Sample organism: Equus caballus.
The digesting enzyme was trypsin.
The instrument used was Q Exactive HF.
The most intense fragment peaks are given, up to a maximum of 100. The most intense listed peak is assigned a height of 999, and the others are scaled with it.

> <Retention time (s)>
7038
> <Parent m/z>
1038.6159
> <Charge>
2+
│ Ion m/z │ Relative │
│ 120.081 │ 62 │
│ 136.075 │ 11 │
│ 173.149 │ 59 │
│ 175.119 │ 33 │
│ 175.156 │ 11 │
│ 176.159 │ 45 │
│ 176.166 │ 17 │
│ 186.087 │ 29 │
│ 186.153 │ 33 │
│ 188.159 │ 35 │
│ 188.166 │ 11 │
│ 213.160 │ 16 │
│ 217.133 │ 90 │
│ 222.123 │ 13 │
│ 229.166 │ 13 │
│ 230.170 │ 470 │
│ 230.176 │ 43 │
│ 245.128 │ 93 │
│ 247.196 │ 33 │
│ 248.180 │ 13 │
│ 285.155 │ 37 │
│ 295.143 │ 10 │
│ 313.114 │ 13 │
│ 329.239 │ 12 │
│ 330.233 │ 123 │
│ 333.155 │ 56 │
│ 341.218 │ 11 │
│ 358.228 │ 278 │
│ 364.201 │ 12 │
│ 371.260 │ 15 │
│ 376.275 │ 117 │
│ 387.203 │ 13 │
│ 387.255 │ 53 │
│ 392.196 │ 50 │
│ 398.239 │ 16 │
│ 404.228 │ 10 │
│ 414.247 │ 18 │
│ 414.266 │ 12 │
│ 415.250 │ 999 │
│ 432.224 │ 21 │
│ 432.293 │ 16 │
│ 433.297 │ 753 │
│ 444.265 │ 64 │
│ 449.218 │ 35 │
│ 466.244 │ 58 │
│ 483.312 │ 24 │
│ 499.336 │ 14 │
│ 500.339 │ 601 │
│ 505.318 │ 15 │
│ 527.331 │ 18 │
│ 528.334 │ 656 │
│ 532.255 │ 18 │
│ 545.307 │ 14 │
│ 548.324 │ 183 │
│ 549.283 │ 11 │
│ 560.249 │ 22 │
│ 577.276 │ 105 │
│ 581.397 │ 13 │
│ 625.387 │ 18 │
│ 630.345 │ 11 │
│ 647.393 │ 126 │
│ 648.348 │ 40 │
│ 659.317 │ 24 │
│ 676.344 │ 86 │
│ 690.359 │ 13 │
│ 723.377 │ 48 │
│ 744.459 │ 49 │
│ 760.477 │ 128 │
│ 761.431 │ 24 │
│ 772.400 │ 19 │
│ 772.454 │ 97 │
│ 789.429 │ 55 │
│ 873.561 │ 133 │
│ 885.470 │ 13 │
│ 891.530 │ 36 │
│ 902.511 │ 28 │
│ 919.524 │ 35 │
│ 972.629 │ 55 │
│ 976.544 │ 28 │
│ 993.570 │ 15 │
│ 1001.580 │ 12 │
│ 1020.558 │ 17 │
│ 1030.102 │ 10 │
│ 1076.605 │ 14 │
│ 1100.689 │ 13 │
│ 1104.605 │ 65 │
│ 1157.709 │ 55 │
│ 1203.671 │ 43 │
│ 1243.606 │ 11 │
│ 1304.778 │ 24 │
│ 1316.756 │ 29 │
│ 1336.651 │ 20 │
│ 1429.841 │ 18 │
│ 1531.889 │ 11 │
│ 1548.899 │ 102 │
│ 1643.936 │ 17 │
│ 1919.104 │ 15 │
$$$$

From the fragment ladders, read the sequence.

The precursor ion at m/z 1038.6159 carries charge 2+, so its neutral mass is 2075.217 Da.

Start at 19.018 (water plus a proton) and follow the y series from the C-terminus:
y1 376.275: +357.257 = K(+229.16)
y2 433.297: +57.022 = G
y3 548.324: +115.027 = D
y4 647.393: +99.069 = V
y5 760.477: +113.084 = L/I
y6 873.561: +113.084 = L/I
y7 972.629: +99.068 = V
y8 1100.689: +128.060 = Q
y9 1157.709: +57.020 = G
y10 1304.778: +147.069 = F
y12 1548.899: +244.121 = a gap that may be F + P, or L/I + M (this step gives no order)
Step from the final y ion to the whole peptide (MH+): 527.33 = unidentified residues

b ions in order from the N-terminus, measured from a proton (1.007):
b1 358.228: +357.221 = Q with the terminal +229.16
b2 415.250: +57.022 = G
b3 528.334: +113.084 = L/I
b4 625.387: +97.053 = P
b5 772.454: +147.067 = F
b6 919.524: +147.070 = F
b7 976.544: +57.020 = G
b8 1104.605: +128.061 = Q
b9 1203.671: +99.066 = V
b10 1316.756: +113.085 = L/I
b11 1429.841: +113.085 = L/I
b13 1643.936: +214.095 = a gap that may be D + V (this step gives no order)
Beyond the last b ion, up to the whole peptide (MH+, less water): 414.28 = a gap that may be G + K(+229.16) (this step gives no order)

The peptide matched here is (tmt)-QGIPFFGQVLLVDGK(tmt); its mass is calculated as 2075.218 Da. Caveat: nothing in these steps tells L from I.

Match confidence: 0.99
Fragment annotation:
imm. F	120.081
internal-GQ	186.087
internal-VL	213.160
internal-PF-CO	217.133
intact tag	230.170
internal-PF	245.128
internal-GQV	285.155
internal-FF	295.143
a1	330.233
internal-FGQ	333.155
internal-QVL	341.218
b1	358.228
y1	376.275
a2	387.255
internal-PFF	392.196
internal-GQVL	398.239
b2	415.250
internal-FGQV	432.224
y2	433.297
internal-PFFG	449.218
a3	500.339
b3	528.334
y3	548.324
internal-PFFGQ	577.276
b4	625.387
y4	647.393
internal-PFFGQV	676.344
a5	744.459
y5	760.477
b5	772.454
y6	873.561
a6	891.530
b6	919.524
y7	972.629
b7	976.544
parent-NH3²⁺	1030.102
a8	1076.605
y8	1100.689
b8	1104.605
y9	1157.709
b9	1203.671
y10	1304.778
b10	1316.756
b11	1429.841
y12	1548.899
b13	1643.936